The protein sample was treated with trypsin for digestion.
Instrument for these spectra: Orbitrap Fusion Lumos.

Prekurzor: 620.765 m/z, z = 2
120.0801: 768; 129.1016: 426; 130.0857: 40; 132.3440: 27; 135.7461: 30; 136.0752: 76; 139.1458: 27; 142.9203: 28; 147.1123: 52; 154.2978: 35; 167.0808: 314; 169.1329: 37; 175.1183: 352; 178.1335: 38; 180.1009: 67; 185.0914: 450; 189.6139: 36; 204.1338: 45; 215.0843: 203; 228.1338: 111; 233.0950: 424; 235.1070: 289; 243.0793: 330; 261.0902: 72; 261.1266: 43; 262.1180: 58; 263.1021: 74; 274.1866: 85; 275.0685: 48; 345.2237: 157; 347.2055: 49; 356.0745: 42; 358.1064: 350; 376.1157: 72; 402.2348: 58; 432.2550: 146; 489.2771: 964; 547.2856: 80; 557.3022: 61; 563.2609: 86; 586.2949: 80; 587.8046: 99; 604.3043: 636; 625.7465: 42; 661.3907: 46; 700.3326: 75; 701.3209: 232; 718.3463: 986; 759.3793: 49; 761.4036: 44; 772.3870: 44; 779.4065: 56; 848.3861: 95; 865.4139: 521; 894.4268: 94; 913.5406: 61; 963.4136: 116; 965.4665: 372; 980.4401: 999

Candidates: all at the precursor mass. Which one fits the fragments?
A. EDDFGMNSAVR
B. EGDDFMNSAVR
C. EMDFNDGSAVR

Candidate C: EMDFNDGSAVR.

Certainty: 99%
Explained peaks: 175.1183 y1; 274.1866 y2; 345.2237 y3; 432.2550 y4; 489.2771 y5; 604.3043 y6; 718.3463 y7; 865.4139 y8; 980.4401 y9; 261.0902 b2; 376.1157 b3; 586.2949 y6-18; 700.3326 y7-18; 701.3209 y7-17; 848.3861 y8-17; 963.4136 y9-17; 243.0793 b2-18; 358.1064 b3-18; 233.0950 a2; 235.1070 internal DF-28; 262.1180 internal FN; 263.1021 internal DF; 120.0801 imm F
Likely also present: FKADENTIFR [z=2] - 347.2055 b3; 779.4065 y6; 894.4268 y7; 965.4665 y8